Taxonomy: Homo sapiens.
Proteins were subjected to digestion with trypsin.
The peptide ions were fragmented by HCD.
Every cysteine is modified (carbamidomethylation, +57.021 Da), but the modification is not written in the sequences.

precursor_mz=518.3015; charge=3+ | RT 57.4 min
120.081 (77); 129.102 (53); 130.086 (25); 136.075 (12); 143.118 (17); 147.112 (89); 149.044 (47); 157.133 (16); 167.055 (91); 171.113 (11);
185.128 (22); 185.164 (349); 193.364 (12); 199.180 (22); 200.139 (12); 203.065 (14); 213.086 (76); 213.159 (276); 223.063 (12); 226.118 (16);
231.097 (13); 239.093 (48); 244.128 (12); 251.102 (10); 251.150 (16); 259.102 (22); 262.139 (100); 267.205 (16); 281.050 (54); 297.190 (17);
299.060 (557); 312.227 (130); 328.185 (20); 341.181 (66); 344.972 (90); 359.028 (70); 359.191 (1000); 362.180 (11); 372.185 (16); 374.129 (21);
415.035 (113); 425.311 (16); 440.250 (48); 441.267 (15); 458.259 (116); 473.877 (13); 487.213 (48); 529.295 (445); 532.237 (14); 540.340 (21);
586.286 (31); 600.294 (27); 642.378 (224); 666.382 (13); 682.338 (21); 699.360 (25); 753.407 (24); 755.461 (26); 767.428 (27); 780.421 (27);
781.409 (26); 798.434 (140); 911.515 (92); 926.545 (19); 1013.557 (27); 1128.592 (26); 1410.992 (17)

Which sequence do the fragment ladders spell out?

The precursor at m/z 518.3015 with charge 3+ has a neutral mass of 1551.883 Da.

From the C-terminus, the y series, with water plus one proton (19.018) as its origin:
y1 147.112: +128.094 = K
y2 262.139: +115.027 = D
y3 359.191: +97.052 = P
y4 458.259: +99.068 = V
y5 529.295: +71.036 = A
y6 642.378: +113.083 = L/I
y7 755.461: +113.083 = L/I
y? 1013.557: +258.096 = perhaps E + E
y? 1128.592: +115.035 = D
From the last y ion to the intact peptide (MH+): 424.30 = residues left unassigned

Start at 1.007 (a proton) and follow the b series from the N-terminus:
b2 213.159: +212.152 = tentatively L/I + V, order unknown
b3 312.227: +99.068 = V
b4 425.311: +113.084 = L/I
b5 540.340: +115.029 = D
b? 798.434: +258.094 = perhaps E + E
b? 911.515: +113.081 = L/I

Sequence with mass gaps: [212.152 Da]VLD[258.094 Da]LLAVPDK. Read L as L or I.

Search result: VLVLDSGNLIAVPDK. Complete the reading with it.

212.152 = VL (calculated 212.152)
258.094 = SGN (calculated 258.096)
Calculated mass 1551.887 Da; observed 1551.883 Da.

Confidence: firm
What each peak is: y1 = 147.112 | y2 = 262.139 | y3 = 359.191 | y4 = 458.259 | y5 = 529.295 | y6 = 642.378 | y7 = 755.461 | y10 = 1013.557 | y11 = 1128.592 | b2 = 213.159 | b3 = 312.227 | b4 = 425.311 | b5 = 540.340 | b8 = 798.434 | b9 = 911.515 | y1-H2O = 129.102 | y1-NH3 = 130.086 | y2-H2O = 244.128 | y3-H2O = 341.181 | y4-H2O = 440.250 | b7-H2O = 666.382 | b8-H2O = 780.421 | b8-NH3 = 781.409 | a2 = 185.164 | int. AV-CO = 143.118 | int. IA-CO = 157.133 | int. AV = 171.113 | int. IA = 185.128 | int. DS = 203.065 | int. PD = 213.086 | int. SGN = 259.102 | int. VLD = 328.185 | int. SGNL = 372.185 | int. DSGN = 374.129 | int. LVLD = 441.267